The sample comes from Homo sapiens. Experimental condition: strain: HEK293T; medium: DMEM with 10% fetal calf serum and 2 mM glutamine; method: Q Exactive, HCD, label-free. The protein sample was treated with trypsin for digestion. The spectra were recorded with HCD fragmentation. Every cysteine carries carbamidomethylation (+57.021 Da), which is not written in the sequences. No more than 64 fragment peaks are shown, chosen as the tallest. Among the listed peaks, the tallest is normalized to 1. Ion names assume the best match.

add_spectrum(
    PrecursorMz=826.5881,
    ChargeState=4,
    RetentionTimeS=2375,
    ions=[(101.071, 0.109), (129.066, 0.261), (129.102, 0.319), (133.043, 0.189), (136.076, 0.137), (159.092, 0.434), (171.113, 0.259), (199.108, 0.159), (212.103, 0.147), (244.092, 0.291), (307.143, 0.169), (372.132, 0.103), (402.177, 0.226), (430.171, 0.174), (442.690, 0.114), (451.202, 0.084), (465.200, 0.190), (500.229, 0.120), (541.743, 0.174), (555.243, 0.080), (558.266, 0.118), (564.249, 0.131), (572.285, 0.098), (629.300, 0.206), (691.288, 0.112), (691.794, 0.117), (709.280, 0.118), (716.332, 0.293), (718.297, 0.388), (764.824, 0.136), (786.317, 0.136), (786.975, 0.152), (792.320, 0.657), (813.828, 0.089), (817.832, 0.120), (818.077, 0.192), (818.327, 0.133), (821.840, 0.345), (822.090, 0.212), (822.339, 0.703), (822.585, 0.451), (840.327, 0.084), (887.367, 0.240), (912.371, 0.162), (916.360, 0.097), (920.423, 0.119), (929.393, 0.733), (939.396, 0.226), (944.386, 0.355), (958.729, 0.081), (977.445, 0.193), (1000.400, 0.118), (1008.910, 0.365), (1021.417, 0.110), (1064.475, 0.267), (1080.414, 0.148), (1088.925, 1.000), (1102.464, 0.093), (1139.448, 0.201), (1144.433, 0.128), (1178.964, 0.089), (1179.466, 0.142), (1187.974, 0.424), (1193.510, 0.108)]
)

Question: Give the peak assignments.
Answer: 307.143 y2 | 709.280 y5 | 691.288 y10++ | 764.824 y11++ | 821.840 y12++ | 887.367 y13++ | 944.386 y14++ | 1008.910 y15++ | 1088.925 y16++ | 1139.448 y17++ | 1187.974 y18++ | 792.320 y18+++ | 958.729 y22+++ | 129.066 b2 | 244.092 b3 | 430.171 b4 | 558.266 b5 | 718.297 b6 | 929.393 b8 | 465.200 b8++ | 564.249 b10++ | 129.102 y1-H2O | 1000.400 y15-NH3++ | 1080.414 y16-NH3++ | 1178.964 y18-H2O++ | 1179.466 y18-NH3++ | 912.371 b8-NH3 | 555.243 b10-H2O++ | 101.071 a2 | 402.177 a4 | 822.090 precursor-H2O++++ | 171.113 PT-CO internal | 199.108 PT internal | 212.103 PN internal | 372.132 CPN internal | 500.229 KCPN internal | 133.043 immonium C(cam) | 159.092 immonium W | 691.794 y10++ isotope | 822.339 precursor-H2O++++ isotope | 822.585 precursor-H2O++++ 2nd isotope

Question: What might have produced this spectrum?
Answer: AGDWKCPNPTCENMNFSWRNECNQCK
Chance of being right: 0.99
Runners-up: none in contention

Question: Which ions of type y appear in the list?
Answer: y2, y5, y10, y11, y12, y13, y14, y15, y16, y17, y18 and y22.